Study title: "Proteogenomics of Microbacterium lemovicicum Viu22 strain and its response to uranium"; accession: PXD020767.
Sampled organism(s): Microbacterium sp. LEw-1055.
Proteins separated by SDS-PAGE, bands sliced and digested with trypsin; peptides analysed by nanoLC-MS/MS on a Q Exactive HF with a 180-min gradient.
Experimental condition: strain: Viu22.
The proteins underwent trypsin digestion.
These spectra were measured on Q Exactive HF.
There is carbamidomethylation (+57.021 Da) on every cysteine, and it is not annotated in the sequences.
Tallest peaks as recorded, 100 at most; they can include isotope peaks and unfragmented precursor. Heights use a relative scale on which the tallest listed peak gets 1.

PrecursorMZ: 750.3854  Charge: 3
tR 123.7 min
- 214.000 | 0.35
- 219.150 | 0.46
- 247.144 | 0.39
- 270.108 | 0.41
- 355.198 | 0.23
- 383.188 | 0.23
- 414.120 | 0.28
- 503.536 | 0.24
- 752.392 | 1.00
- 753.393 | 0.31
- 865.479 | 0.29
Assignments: y6 = 752.392; y7 = 865.479; b2 = 247.144; a2 = 219.150; internal PGD = 270.108; y6 13C = 753.393
Best hit: VFEPGDIIVDGGNALFTDTIR
Assignment confidence: low
Close rivals: none close
Neutral mass: 2248.134 Da